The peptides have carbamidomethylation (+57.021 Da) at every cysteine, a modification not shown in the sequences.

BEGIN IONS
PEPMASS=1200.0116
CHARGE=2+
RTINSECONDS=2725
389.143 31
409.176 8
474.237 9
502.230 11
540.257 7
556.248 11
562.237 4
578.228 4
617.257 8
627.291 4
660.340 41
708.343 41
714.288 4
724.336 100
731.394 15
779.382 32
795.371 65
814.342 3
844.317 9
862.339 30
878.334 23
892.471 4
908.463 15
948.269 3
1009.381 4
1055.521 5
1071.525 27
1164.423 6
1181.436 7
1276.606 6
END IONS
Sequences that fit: {"(pyro)-QYNLDNMM(ox)DGFYIAPAFM(ox)DK": "possible, 60%", "(pyro)-QYNLDNM(ox)MDGFYIAPAFM(ox)DK": "unlikely, 35%"}
The doubt is over which residue is modified.
Observed mass: 2398.009 Da
Interpreted peaks for the leading candidate:
y3: 409.176
y4: 556.248
y5: 627.291
y6: 724.336
y7: 795.371
y8: 908.463
y9: 1071.525
b3: 389.143
b4: 502.230
b5: 617.257
b7: 862.339
b8: 1009.381
b10: 1181.436
y6-CH4SO: 660.340
b7-H2O: 844.317
a4: 474.237
PAFM(ox)D internal: 578.228

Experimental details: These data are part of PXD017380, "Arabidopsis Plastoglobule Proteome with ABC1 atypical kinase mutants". Taxon: Arabidopsis thaliana. Thylakoids pelleted from leaf homogenate; plastoglobules released by sonication and floated on sucrose, lyophilized; SDS-PAGE, lanes cut into 7 or 9 slices, in-gel trypsin digestion; label-free nano-LC-MS/MS on Q Exactive. Sample conditions: strain: Col-0; time: 2.5 weeks growth; medium: soil, 16 hour photoperiod. Proteolysis: trypsin. Spectra were acquired on Q Exactive.